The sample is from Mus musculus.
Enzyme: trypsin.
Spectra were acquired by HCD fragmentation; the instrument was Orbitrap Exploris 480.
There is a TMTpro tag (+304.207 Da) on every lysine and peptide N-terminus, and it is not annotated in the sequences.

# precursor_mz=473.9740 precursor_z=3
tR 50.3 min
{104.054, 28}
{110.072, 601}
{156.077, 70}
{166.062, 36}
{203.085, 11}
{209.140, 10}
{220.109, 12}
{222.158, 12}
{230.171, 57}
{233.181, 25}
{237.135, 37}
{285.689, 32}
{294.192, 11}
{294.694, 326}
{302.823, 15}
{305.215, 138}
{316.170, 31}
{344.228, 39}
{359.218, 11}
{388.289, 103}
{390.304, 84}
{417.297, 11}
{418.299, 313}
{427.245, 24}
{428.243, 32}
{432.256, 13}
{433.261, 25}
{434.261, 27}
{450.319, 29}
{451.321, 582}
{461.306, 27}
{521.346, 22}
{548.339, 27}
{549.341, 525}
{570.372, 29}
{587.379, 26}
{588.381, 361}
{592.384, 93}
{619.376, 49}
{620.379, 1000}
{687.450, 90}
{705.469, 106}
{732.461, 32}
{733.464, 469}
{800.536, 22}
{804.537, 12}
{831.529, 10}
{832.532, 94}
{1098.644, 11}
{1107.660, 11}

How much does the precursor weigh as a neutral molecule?
(m/z − 1.00728) × 3 = 1418.900 Da.

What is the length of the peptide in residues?
Residues: 7.

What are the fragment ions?
y1 +K (451.321), y2 +H (588.381), y2^2 (294.694), y3 +V (687.450), y3^2 (344.228), y4 +L (800.536), b1 +L (418.299), b2 +M (549.341), b3 +A (620.379), b4 +L (733.464), b5 +V (832.532), y2-H2O (570.372), a1 (390.304), a2 (521.346), a3 (592.384), a4 (705.469), a5 (804.537), internal MA (203.085), internal VH-CO (209.140), internal VH (237.135), internal MAL (316.170), imm M (104.054), imm H (110.072), cleaved tag (305.215)

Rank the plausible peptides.
LMALVHK
Assignment confidence: near certain